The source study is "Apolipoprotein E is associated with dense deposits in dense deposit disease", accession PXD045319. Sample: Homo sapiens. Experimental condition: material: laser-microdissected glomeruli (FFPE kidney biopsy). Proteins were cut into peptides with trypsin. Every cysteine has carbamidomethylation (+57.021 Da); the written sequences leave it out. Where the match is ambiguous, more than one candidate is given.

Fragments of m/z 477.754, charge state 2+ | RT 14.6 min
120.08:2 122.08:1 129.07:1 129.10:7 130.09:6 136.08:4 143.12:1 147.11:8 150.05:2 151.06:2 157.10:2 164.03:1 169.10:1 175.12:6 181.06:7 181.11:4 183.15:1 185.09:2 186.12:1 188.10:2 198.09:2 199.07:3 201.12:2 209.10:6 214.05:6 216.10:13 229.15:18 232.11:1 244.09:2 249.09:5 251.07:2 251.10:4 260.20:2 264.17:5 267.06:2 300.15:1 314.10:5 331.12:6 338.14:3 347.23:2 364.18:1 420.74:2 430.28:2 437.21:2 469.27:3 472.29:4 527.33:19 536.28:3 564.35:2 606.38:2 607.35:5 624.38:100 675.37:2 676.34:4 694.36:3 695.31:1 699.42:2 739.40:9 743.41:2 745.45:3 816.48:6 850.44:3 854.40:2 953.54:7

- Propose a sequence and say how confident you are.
  SQDPPALAR, 0.99

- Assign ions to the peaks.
  175.12 y(1), 430.28 y(4), 527.33 y(5), 264.17 y(5)^2, 624.38 y(6), 739.40 y(7), 216.10 b(2), 331.12 b(3), 607.35 y(6)-NH3, 850.44 y(8)-NH3, 198.09 b(2)-H2O, 199.07 b(2)-NH3, 314.10 b(3)-NH3, 188.10 a(2), 169.10 internal-PA, 244.09 internal-QD
Likely interfering peptide: HAEVVASIK, 2+, precursor 477.27. Ions: 147.11 y(1), 209.10 b(2), 260.20 y(2), 338.14 b(3), 347.23 y(3), 437.21 b(4), 536.28 b(5), 694.36 b(7), 816.48 y(8)